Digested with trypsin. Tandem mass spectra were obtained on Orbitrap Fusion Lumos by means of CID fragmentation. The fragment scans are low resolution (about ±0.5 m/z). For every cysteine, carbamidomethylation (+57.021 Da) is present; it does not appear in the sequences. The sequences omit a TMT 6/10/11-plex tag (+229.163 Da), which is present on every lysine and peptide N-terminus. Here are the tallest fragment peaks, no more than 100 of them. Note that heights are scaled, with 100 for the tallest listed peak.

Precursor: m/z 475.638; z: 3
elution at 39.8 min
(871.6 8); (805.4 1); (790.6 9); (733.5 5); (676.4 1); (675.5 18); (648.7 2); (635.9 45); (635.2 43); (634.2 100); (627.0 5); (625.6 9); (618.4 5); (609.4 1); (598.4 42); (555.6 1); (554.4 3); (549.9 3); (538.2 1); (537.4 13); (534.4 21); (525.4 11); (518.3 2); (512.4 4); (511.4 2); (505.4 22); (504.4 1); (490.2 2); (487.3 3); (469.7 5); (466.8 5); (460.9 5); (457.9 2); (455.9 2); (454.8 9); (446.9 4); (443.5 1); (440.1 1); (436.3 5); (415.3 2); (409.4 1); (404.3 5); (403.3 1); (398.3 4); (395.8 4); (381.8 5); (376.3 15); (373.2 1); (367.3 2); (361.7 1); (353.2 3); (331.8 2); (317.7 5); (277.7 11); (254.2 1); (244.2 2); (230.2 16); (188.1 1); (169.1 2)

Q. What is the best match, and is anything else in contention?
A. PARPVGIEK (secure)

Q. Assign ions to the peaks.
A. 277.7 = b3(2+), 376.3 = y1, 398.3 = b2, 404.3 = b6(2+), 436.3 = y6(2+), 460.9 = b7(2+), 487.3 = y2-H2O, 505.4 = y2, 525.4 = b8(2+), 537.4 = b3-NH3, 538.2 = b3-NH3 iso1, 549.9 = y8(2+), 554.4 = b3, 555.6 = b3 iso1, 618.4 = y3, 675.5 = y4, 676.4 = y4 iso1, 733.5 = b5-NH3, 790.6 = b6-NH3, 871.6 = y6